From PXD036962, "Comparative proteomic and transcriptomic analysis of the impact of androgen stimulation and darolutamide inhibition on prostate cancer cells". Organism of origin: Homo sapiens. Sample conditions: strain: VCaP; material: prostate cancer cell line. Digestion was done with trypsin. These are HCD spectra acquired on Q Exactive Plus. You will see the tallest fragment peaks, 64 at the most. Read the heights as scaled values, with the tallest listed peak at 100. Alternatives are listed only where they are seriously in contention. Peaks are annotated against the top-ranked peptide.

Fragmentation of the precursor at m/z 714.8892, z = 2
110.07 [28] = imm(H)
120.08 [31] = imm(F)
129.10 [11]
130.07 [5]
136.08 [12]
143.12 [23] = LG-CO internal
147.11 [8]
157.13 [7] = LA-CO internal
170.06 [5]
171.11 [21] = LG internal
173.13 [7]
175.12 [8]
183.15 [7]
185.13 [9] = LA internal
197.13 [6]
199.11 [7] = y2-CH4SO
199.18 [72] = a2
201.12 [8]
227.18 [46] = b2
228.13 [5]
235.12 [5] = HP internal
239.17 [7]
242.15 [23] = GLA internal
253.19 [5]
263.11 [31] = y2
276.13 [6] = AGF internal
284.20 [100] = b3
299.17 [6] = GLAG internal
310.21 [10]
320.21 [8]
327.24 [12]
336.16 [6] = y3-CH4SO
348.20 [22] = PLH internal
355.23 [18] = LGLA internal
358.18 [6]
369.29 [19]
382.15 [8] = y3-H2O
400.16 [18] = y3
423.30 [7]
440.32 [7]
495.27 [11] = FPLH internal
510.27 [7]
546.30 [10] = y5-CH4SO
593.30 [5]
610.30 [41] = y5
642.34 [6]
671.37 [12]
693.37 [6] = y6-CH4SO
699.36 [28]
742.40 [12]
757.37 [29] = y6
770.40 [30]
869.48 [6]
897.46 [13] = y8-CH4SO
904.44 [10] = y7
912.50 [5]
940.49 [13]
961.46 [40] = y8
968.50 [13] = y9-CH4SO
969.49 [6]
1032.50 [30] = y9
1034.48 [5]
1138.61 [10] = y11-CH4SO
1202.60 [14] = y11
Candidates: {"LLGLAGFFPLHPM[+15.9949]": "very high, 98%"}
Modifications: oxidation on M13 | Formula: C70H105N15O15S | Protein match: Small ribosomal subunit protein bS16m (MRPS16, Q9Y3D3) | Protein positions: 90-102 | Neutral mass: 1427.764 Da | Order not shown by the fragments: P9-L10, P12-M13